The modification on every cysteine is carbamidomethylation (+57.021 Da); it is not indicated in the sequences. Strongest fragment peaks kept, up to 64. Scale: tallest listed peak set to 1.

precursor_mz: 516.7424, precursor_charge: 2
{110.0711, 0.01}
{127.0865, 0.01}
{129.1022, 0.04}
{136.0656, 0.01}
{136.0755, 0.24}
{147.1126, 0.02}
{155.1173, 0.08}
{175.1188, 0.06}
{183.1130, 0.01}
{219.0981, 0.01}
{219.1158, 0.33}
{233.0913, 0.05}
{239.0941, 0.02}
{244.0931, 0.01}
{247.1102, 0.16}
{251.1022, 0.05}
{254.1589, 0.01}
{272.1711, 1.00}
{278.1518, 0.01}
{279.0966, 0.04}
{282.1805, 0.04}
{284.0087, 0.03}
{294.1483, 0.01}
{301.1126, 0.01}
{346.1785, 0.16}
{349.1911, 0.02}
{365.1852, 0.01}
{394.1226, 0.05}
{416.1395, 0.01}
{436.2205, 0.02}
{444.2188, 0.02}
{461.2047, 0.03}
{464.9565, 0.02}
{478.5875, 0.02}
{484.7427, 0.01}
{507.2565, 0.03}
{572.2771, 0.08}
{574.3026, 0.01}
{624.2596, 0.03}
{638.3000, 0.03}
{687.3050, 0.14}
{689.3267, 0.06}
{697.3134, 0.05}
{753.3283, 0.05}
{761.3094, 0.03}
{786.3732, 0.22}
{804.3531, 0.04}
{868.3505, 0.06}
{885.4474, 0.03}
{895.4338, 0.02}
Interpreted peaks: 175.12 is y1, 183.11 is b2-CH4SO, 219.12 is a2, 244.09 is int(DQ), 247.11 is b2, 254.16 is y2-H2O, 272.17 is y2, 282.18 is b3-CH4SO, 301.11 is int(DQG), 346.18 is b3, 416.14 is int(DQGD), 444.22 is y4, 461.20 is b4, 484.74 is precursor-CH4SO^2, 572.28 is y5, 687.31 is y6, 697.31 is b7-CH4SO, 761.31 is b7, 786.37 is y7, 885.45 is y8
Suggested sequence: M[+15.9949]VVDQGDPR, probability 99%
Chemical formula: C41H69N13O16S | Calculated monoisotopic mass: 1031.4706 Da | Matched intensity: 69% | From protein: Serine/threonine-protein kinase PAK 6 (PAK6, Q9NQU5) | Protein positions: 396-404 | Species: Homo sapiens
Probable co-eluting peptide: YDDMAAAM[+15.9949]K/2 at m/z 516.21, with 147.11 is y1, 279.10 is b2, 294.15 is y2, 365.19 is y3, 394.12 is b3, 436.22 is y4, 507.26 is y5, 638.30 is y6, 753.33 is y7, 868.35 is y8

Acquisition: The sample derives from Homo sapiens. Protease used: trypsin. Which fragmentation method? HCD.